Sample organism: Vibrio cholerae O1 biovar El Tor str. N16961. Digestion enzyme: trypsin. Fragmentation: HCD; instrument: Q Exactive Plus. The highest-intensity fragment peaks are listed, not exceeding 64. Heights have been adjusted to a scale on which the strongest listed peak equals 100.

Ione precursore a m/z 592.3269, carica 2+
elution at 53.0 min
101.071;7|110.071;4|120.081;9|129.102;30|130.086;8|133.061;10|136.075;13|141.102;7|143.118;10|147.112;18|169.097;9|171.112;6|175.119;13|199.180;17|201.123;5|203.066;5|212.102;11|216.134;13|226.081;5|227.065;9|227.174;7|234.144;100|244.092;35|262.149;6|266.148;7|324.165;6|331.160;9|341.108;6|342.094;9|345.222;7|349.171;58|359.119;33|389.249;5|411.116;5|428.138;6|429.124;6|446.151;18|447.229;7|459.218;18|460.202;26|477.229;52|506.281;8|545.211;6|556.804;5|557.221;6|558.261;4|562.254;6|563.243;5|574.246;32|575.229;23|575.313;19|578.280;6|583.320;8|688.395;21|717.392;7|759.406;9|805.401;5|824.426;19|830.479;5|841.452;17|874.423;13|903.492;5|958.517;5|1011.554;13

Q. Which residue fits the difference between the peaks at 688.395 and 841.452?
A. The observed gap, 153.057, agrees with the residue mass of histidine (H) with oxidation, 153.054.

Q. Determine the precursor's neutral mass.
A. Mass (neutral) 1182.639 Da, computed as (m/z − 1.00728) × 2.

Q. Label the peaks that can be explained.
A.
y1	175.12
y3	389.25
y5	575.31
y6	688.40
y7	841.45
y9	1011.55
y9^2	506.28
y10^2	556.80
y7-NH3	824.43
b3-H2O	212.10
prec-H2O^2	583.32
immonium H	110.07

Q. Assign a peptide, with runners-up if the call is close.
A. {"ATGLH(+15.99)LGETLR": "90%"}

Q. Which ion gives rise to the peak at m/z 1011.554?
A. m/z 1011.554 is labelled y9, which refers to the last 9 residues (GLHLGETLR), charge 1+.

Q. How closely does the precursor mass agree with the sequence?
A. Calc. m/z 592.3251, error +3.0 ppm.

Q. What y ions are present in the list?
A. y1, y3, y5, y6, y7, y9 and y10.